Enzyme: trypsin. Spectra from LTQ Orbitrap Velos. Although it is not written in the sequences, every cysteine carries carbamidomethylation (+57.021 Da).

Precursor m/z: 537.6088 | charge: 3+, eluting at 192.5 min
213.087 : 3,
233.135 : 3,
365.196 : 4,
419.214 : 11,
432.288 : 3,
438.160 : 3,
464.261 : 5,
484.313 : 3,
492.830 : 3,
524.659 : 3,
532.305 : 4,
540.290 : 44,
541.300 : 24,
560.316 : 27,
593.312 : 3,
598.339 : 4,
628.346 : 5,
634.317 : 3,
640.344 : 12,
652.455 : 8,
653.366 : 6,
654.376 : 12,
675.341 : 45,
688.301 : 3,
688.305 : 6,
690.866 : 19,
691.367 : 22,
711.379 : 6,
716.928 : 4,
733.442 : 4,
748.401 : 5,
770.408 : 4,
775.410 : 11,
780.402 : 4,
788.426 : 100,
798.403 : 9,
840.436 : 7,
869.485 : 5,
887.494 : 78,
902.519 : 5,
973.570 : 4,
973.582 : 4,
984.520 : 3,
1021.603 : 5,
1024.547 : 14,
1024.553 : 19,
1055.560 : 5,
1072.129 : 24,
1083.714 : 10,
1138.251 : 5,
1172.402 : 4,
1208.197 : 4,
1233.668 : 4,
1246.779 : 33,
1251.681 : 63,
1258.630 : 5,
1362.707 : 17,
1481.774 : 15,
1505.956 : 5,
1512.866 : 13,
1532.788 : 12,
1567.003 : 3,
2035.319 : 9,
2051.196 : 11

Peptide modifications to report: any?
Yes, as follows: acetylation on the N-terminus.

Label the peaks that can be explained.
y7+ (788.426) | y8+ (887.494) | y12+ (1251.681) | y6+ (675.341) | y5+ (560.316) | y13++ isotope (691.367) | y9+ (1024.553) | y13++ (690.866) | y13-H2O+ (1362.707) | y14+ (1481.774) | y8-H2O+ (869.485) | y12-H2O+ (1233.668) | int. GGLH (365.196) | b2-H2O+ (213.087)

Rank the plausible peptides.
  (+42.01)-STEGGLHVLDGSQIR	0.99

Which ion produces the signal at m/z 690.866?
The identity of the m/z 690.866 peak is y13++: the last 13 residues (EGGLHVLDGSQIR), charge 2+.

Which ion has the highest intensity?
m/z 788.426 = y7+; the last 7 residues (LDGSQIR), charge 1+.

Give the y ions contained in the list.
y5, y6, y7, y8, y9, y12, y13 and y14.